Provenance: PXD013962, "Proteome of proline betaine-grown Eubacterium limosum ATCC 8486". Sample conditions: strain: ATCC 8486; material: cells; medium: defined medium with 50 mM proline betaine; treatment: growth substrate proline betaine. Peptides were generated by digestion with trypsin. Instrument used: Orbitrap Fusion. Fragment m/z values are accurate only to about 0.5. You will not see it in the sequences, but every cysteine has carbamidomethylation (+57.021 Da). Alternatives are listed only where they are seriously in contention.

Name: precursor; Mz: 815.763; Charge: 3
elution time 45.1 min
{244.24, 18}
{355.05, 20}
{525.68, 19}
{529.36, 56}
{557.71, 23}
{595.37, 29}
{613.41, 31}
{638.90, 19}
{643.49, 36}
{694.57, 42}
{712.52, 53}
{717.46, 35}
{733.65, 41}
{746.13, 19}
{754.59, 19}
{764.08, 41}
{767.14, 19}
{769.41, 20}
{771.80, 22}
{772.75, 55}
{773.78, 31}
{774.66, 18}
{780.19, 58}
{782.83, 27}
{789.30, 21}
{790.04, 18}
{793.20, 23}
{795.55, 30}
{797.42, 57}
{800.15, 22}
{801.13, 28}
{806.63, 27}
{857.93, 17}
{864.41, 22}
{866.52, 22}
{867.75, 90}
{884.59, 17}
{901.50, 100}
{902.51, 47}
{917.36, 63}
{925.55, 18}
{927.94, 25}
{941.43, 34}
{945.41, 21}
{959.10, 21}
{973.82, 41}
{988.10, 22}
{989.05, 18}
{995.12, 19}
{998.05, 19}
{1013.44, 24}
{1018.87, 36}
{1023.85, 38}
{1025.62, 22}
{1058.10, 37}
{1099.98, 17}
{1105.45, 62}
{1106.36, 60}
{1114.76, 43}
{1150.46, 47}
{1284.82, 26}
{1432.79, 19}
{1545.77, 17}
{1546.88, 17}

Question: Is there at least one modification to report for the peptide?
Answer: No modifications to list.

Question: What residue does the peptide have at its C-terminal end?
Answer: Residue: lysine (K).

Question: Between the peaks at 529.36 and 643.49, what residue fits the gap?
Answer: The difference is 114.13, which corresponds to asparagine (N), residue mass 114.04.

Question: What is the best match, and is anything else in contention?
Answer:
1. GIVETIVGDELSAFLEENPTIAK | firm, 99%

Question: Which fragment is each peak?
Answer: 529.36 = y5, 595.37 = b6-H2O, 613.41 = b6, 643.49 = y6, 712.52 = b7, 764.08 = b15-H2O 2+, 769.41 = b8, 866.52 = b9-H2O, 867.75 = y16 2+, 884.59 = b9, 901.50 = y8, 902.51 = y8 13C, 917.36 = y17 2+, 959.10 = b18 2+, 973.82 = y18 2+, 1013.44 = b10, 1023.85 = y19 2+, 1058.10 = b20 2+, 1114.76 = b21 2+, 1150.46 = b22 2+, 1284.82 = b13, 1432.79 = y13

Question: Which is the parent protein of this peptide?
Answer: DNA gyrase subunit B (gyrB, A0AAC9QRW3), residues 354 to 376.